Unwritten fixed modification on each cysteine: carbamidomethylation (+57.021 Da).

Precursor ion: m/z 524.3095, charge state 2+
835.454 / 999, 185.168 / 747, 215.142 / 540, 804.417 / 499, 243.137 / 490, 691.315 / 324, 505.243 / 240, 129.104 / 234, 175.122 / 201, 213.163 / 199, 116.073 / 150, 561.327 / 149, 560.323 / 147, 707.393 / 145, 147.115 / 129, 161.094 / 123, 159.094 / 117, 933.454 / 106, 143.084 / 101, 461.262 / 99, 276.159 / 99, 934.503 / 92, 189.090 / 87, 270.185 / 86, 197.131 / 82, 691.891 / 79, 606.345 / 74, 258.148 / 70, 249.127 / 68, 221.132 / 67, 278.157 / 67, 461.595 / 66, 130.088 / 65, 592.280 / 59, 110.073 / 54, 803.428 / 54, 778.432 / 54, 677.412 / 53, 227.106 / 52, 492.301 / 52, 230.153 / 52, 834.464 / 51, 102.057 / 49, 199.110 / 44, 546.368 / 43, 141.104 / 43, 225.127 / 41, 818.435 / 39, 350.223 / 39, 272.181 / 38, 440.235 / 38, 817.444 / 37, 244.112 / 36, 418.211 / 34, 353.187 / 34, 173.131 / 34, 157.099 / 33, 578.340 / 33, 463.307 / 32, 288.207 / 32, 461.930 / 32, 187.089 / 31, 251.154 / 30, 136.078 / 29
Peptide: LVGATNGFIR
Estimated confidence: 99%
Also possible: none found
Molecular formula: C47H78N14O13 | Calculated mass: 1046.5873 Da | Mass error: +16.4 ppm | Stretches of unproven order: L1-V2, G7-F8
Fragment assignments: 175.122 [y1]; 185.168 [a2]; 213.163 [b2]; 270.185 [b3]; 288.207 [y2]; 492.301 [y4]; 606.345 [y5]; 707.393 [y6]; 778.432 [y7]; 817.444 [y8-H2O]; 818.435 [y8-NH3]; 835.454 [y8]

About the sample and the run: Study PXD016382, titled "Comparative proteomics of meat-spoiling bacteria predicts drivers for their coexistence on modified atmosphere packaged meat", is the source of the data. Experimental condition: material: bacterial cells; medium: meat simulation medium; time: exponential growth phase. Digested with trypsin. Mass spectrometer: Q Exactive HF-X. Fragmentation method: HCD.